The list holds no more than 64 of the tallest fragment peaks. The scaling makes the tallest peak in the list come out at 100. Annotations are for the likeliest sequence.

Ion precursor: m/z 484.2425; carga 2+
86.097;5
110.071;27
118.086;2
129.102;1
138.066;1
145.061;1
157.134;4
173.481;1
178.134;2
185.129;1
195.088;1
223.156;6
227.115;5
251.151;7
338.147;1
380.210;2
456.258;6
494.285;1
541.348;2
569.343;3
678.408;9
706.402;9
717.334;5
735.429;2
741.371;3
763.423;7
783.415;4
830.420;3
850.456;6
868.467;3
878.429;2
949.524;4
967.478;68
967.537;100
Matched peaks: 227.115 y2 | 717.334 y6 | 830.420 y7 | 251.151 b2 | 741.371 b6 | 878.429 b7 | 338.147 y3-17 | 380.210 b3-18 | 223.156 a2 | 967.478 parent | 86.097 immonium L/I | 110.071 immonium H
What it could be:
  HLFNTQHA (almost certain)
Theoretical neutral mass: 966.4672 Da
Precursor error: +3.4 ppm
Cleavages seen: 4 of 7
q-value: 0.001
Protein: Protein PRRC2C (PRRC2C, Q9Y520)
Protein's organism: Homo sapiens
Residues whose order the peaks leave open: F3-Q6
Probably mixed in: ALDRIHGSV (2+), giving 118.086 y1 | 185.129 b2 | 456.258 b4 | 569.343 b5 | 706.402 b6 | 763.423 b7 | 783.415 y7 | 850.456 b8

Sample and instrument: In terms of species, the sample is from Homo sapiens. Sample details: run type: fraction series; strain: SK-N-MC expressing HLA-A*02:01; material: cells; health: Ewing sarcoma; treatment: untreated; extract: HLA class I peptides (bb7.2 immunoprecipitation); fraction: 3. Take into account that no protease digestion was applied to these peptides. The instrument in this experiment was Orbitrap Fusion.